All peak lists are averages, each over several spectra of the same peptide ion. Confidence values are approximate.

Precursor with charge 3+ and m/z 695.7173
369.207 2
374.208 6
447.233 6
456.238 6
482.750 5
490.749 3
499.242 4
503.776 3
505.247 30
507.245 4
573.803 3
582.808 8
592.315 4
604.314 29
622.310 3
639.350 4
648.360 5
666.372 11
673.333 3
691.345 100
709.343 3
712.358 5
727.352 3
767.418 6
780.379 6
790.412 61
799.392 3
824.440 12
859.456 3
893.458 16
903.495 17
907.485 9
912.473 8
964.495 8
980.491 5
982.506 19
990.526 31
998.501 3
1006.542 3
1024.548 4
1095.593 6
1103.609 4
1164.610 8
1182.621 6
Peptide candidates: {"LASPPSLTGSAISLVSVMQAR": "99%"}
Modified residues: none; Elemental formula: C90H157N25O29S; Calculated mass: 2084.1300 Da; Cleavages seen: 13 of 20
Fragment assignments:
| m/z | ion |
|---|---|
| 369.207 | b(4)+ |
| 374.208 | y(3)+ |
| 456.238 | internal PSLTG |
| 505.247 | y(4)+ |
| 604.314 | y(5)+ |
| 648.360 | b(7)-H2O+ |
| 666.372 | b(7)+ |
| 673.333 | y(6)-H2O+ |
| 691.345 | y(6)+ |
| 767.418 | b(8)+ |
| 790.412 | y(7)+ |
| 824.440 | b(9)+ |
| 893.458 | b(10)-H2O+ |
| 903.495 | y(8)+ |
| 907.485 | y(18)++ |
| 964.495 | b(11)-H2O+ |
| 982.506 | b(11)+ |
| 990.526 | y(9)+ |
| 1095.593 | b(12)+ |
| 1103.609 | y(10)+ |
| 1164.610 | b(13)-H2O+ |
| 1182.621 | b(13)+ |

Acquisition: The sample analysed here came from Zea mays. Precursor fragmentation: CID.